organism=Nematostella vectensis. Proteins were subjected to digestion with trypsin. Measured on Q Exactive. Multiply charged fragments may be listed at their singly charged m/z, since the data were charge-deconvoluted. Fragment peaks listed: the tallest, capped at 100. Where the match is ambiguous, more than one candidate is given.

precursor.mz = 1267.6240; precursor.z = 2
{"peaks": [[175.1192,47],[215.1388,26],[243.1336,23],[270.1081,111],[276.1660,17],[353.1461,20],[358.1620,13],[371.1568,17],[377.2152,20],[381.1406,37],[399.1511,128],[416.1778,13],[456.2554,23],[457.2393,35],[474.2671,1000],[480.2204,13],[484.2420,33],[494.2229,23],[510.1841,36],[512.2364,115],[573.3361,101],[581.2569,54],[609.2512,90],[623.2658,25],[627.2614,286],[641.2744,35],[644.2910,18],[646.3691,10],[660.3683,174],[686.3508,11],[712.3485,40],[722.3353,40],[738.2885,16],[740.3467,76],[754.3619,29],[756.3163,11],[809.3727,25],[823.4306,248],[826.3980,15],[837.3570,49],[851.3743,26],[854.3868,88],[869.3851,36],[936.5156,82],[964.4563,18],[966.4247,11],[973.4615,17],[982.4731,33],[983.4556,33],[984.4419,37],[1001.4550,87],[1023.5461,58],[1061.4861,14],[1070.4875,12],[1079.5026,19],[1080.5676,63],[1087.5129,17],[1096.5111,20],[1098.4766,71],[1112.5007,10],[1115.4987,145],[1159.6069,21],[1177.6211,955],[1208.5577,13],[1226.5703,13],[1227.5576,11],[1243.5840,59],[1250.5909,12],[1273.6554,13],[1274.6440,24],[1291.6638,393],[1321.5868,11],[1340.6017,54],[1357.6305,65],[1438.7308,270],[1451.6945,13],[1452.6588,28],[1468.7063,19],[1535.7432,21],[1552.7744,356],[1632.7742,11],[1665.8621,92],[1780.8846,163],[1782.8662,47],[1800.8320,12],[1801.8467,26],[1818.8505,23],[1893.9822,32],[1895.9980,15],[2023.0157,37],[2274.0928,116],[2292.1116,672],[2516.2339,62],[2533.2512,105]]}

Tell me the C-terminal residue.
Arginine, i.e. R.

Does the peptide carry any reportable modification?
Modifications to report: none.

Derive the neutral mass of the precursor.
Evaluating 2 × (m/z − 1.00728) gives 2533.233 Da.

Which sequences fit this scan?
LEPGDELDLNFNPGSIYSVPTTR
How sure: near certain

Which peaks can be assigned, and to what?
| m/z | ion |
|---|---|
| 175.1192 | y1 |
| 276.1660 | y2 |
| 377.2152 | y3 |
| 474.2671 | y4 |
| 573.3361 | y5 |
| 660.3683 | y6 |
| 823.4306 | y7 |
| 936.5156 | y8 |
| 1023.5461 | y9 |
| 1080.5676 | y10 |
| 1177.6211 | y11 |
| 1291.6638 | y12 |
| 1438.7308 | y13 |
| 1552.7744 | y14 |
| 1665.8621 | y15 |
| 1780.8846 | y16 |
| 1893.9822 | y17 |
| 2023.0157 | y18 |
| 2292.1116 | y21 |
| 243.1336 | b2 |
| 512.2364 | b5 |
| 641.2744 | b6 |
| 754.3619 | b7 |
| 869.3851 | b8 |
| 982.4731 | b9 |
| 1096.5111 | b10 |
| 1243.5840 | b11 |
| 1357.6305 | b12 |
| 456.2554 | y4-18 |
| 457.2393 | y4-17 |
| 1159.6069 | y11-18 |
| 1273.6554 | y12-18 |
| 1274.6440 | y12-17 |
| 1535.7432 | y14-17 |
| 2274.0928 | y21-18 |
| 494.2229 | b5-18 |
| 623.2658 | b6-18 |
| 851.3743 | b8-18 |
| 964.4563 | b9-18 |
| 1340.6017 | b12-17 |
| 215.1388 | a2 |
| 484.2420 | a5 |
| 270.1081 | internal-PGD |
| 358.1620 | internal-DEL |
| 399.1511 | internal-EPGD |
| 627.2614 | internal-PGDELD |

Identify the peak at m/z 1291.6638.
At m/z 1291.6638 the ion is y12, which denotes the last 12 residues (NPGSIYSVPTTR), charge 1+.

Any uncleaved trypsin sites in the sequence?
None.

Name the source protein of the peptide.
Uncharacterized protein (NEMVEDRAFT_v1g206996, A7S577), residues 65 to 87.